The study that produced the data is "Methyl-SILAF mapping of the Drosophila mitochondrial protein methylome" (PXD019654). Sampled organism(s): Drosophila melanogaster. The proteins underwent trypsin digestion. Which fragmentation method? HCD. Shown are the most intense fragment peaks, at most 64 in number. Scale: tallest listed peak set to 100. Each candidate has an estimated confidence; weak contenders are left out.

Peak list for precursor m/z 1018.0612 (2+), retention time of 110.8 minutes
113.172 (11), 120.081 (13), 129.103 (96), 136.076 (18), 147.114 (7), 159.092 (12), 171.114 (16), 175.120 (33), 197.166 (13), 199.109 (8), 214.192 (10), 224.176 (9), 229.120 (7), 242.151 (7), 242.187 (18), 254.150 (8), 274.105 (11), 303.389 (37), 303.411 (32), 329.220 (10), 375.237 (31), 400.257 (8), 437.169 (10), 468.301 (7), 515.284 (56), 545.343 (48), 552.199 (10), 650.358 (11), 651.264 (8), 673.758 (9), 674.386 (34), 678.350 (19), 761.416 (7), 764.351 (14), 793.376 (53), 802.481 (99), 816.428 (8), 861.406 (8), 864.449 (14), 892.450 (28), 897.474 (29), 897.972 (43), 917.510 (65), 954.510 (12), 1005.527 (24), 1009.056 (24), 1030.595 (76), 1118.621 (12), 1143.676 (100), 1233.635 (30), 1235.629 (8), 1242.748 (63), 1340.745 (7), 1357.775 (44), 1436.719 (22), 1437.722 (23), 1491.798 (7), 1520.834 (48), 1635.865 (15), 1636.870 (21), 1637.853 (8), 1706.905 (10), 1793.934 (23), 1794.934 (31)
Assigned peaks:
175.12 → y1
375.24 → y3
545.34 → y5
674.39 → y6
802.48 → y7
917.51 → y8
1030.60 → y9
1143.68 → y10
1242.75 → y11
1357.78 → y12
1520.83 → y13
1635.87 → y14
1706.91 → y15
1793.93 → y16
897.47 → y16 2+
242.19 → b2
329.22 → b3
400.26 → b4
515.28 → b5
678.35 → b6
793.38 → b7
892.45 → b8
1005.53 → b9
1118.62 → b10
1233.64 → b11
1340.75 → y12-NH3
224.18 → b2-H2O
214.19 → a2
650.36 → a6
864.45 → a8
1009.06 → precursor-H2O 2+
171.11 → internal-GI
229.12 → internal-LD
274.11 → internal-SAD
437.17 → internal-SADY
136.08 → imm. Y
897.97 → y16 2+ iso1
1636.87 → y14 iso1
1794.93 → y16 iso1
Possible sequences:
1) KISADYDVLLDKEGISLR (99%)
Mods: none
Molecular formula: C90H151N23O30
Monoisotopic mass: 2034.0997 Da
Precursor error: +4.0 ppm
Explained intensity: 75%
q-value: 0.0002
Taxon: Drosophila melanogaster
Order taken from the database: K1-I2, G14-I15, S16-L17